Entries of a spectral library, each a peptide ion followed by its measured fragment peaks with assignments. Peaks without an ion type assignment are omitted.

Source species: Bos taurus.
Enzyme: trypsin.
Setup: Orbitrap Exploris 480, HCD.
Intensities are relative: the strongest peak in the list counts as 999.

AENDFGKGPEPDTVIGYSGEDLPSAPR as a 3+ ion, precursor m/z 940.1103
120.081 112 imm. F
136.076 234 imm. Y
155.081 52 int. GP
173.092 113 a2
175.118 69 y1
201.087 170 b2
213.087 116 int. PD
227.102 53 int. PE
255.144 82 y2-NH3
272.172 172 y2
284.123 60 int. GPE
296.124 160 int. PDT-H2O
314.134 150 int. PDT
413.202 69 int. PDTV
430.156 117 b4
430.239 57 y4
527.293 657 y5
577.224 100 b5
629.267 59 b12^2
640.377 459 y6
670.792 130 b13-H2O^2
679.798 212 b13^2
720.324 67 b14-H2O^2
755.403 231 y7
762.338 60 b7
819.360 81 b8
884.456 100 y8
1010.482 62 y10-H2O
1027.445 68 b10-H2O
1028.504 612 y10
1045.458 378 b10
1191.564 304 y11
1230.565 57 y12-H2O
1248.586 999 y12
1257.534 71 b12
1340.571 82 b13-H2O
1358.586 82 b13
1361.670 345 y13
1457.655 199 b14
Reliability: 99%